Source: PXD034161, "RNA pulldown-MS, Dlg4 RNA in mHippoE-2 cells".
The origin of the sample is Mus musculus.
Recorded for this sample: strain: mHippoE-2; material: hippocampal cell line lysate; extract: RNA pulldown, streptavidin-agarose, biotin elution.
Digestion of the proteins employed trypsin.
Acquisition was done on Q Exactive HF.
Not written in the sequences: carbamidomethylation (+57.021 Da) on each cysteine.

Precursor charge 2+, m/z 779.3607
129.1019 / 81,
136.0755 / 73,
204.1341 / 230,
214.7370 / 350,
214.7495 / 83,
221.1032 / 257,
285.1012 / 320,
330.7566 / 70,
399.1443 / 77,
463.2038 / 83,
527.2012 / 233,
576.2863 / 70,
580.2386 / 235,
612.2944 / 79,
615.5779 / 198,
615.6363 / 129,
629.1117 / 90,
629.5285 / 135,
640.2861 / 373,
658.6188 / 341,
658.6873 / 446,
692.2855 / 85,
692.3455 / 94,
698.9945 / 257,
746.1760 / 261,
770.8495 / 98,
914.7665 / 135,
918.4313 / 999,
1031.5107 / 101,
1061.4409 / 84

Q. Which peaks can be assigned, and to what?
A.
y1-H2O	129.1019
y2	204.1341
b2-CH4SO	221.1032
b2	285.1012
b3	399.1443
b4-CH4SO	463.2038
b4	527.2012
b5-CH4SO	576.2863
y5	580.2386
a5	612.2944
b5	640.2861
prec-NH3++	770.8495
y8	918.4313
y9	1031.5107

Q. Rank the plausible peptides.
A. {"M(+15.99)HNQIPQITCDGK": 0.99}

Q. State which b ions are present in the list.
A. b2, b3, b4 and b5.

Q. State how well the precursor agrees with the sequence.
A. The deviation from the calculated m/z of 779.3611 is -0.4 ppm.

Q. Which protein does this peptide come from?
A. ATP-dependent RNA helicase DDX1 (Ddx1, Q91VR5), residues 387 to 399.